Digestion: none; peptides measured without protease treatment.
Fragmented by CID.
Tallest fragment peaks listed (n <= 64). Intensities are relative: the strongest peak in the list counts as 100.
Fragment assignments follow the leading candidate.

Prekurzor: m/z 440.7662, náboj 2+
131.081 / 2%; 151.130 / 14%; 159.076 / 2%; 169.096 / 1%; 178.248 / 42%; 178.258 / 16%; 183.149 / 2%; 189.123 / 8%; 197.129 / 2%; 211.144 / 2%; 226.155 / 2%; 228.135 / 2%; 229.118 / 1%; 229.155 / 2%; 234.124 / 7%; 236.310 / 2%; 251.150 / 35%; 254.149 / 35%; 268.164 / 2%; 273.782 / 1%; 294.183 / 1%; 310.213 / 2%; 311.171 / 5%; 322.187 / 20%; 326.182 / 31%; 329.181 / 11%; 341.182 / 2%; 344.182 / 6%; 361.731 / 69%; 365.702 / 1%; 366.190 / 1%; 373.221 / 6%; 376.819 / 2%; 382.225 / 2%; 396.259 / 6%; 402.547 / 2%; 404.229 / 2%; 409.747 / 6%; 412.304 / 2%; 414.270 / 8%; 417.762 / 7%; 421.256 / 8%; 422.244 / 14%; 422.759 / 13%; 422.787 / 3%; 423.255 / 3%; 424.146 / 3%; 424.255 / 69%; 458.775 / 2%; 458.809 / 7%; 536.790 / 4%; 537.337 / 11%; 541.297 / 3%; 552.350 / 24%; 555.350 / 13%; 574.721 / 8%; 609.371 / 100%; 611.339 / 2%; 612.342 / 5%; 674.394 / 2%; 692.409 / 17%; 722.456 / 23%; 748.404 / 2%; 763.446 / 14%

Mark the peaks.
189.123 → y_2
326.182 → y_3
552.350 → y_5
609.371 → y_6
722.456 → y_7
361.731 → y_7++
159.076 → b_2
329.181 → b_4
555.350 → b_6
692.409 → b_7
763.446 → b_8
382.225 → b_8++
421.256 → y_4-H2O
254.149 → b_3-H2O
311.171 → b_4-H2O
424.255 → b_5-H2O
537.337 → b_6-H2O
674.394 → b_7-H2O
373.221 → b_8-H2O++
131.081 → a_2
251.150 → internal IH
322.187 → internal IHA

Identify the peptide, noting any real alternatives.
GTIGLIHAV
How sure: 99%

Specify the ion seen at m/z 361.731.
The signal at m/z 361.731 is annotated y_7++: the last 7 residues (IGLIHAV), charge 2+.